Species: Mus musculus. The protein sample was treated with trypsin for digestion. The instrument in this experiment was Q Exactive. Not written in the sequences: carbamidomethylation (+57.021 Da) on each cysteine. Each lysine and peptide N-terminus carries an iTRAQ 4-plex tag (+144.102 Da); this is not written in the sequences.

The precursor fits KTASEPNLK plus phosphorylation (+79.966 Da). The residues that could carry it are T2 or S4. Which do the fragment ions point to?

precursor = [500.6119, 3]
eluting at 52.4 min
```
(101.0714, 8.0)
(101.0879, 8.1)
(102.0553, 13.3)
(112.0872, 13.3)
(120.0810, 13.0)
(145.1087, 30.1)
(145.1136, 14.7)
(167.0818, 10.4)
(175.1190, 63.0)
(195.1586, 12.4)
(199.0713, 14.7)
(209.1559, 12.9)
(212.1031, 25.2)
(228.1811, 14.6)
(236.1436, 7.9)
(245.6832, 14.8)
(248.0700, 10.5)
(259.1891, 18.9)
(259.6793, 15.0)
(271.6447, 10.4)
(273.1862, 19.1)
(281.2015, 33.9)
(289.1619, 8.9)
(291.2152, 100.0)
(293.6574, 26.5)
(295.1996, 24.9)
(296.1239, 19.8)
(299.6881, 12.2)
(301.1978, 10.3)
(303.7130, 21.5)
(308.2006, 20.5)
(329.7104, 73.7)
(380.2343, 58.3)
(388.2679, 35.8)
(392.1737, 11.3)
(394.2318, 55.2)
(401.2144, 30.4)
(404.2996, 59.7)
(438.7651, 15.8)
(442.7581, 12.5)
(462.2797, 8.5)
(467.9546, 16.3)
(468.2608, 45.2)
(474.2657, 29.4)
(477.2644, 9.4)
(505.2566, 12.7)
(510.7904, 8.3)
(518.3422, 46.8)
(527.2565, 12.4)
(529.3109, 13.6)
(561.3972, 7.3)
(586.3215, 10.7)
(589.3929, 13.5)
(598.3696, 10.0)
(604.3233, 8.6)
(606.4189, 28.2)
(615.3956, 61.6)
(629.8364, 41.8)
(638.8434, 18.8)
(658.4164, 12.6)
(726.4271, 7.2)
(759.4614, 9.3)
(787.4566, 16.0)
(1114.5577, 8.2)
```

Localized to S4: KTAS(+79.97)EPNLK. With the modification on S4 there is a fit to b3^2 at 295.1996 and b3 at 589.3929; with it on T2 there is not.

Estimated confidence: very strong, 98%
Ions assigned: y1 (291.2152), b4-H3PO4^2 (329.7104), y4 (615.3956), y2 (404.2996), b5-H3PO4^2 (394.2318), y3 (518.3422), whole tag (145.1087), int(PN) (212.1031), b3^2 (295.1996), y4^2 (308.2006), prec-H3PO4^3 (467.9546), b5-H3PO4 (787.4566), b2^2 (259.6793), b3 (589.3929), imm E (102.0553), b1^2 (209.1559), b4-H3PO4 (658.4164), b6-H3PO4^2 (442.7581), y4-NH3^2 (299.6881), y4-NH3 (598.3696), a3 (561.3972), y5-H2O (726.4271)